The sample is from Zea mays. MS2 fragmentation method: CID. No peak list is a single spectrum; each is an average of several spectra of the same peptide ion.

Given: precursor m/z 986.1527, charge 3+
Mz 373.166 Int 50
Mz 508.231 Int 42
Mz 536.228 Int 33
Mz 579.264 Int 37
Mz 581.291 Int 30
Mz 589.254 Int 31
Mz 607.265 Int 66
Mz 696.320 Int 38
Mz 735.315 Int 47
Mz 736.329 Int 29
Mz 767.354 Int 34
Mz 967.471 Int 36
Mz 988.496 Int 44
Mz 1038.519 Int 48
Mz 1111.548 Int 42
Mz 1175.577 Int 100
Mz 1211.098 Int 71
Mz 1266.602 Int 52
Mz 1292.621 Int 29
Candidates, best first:
1. GSDLYAGAFTATTHVVVGGGGASLADYTAAR [fairly confident, 90%]
Mods: none; Chemical formula: C129H198N36O44; Cleavages seen: 10 of 30; Order taken from the database: G1-L4, G7-A8, F9-V17, S23-L24, Y27-R31
Fragment matches: 581.291 y5 | 696.320 y6 | 767.354 y7 | 967.471 y9 | 1038.519 y10 | 1266.602 y14 | 1111.548 y23^2 | 1175.577 y25^2 | 1211.098 y26^2 | 1292.621 y27^2 | 373.166 b4 | 536.228 b5 | 607.265 b6 | 735.315 b8 | 589.254 b6-18 | 508.231 a5 | 579.264 a6 | 736.329 b8 isotope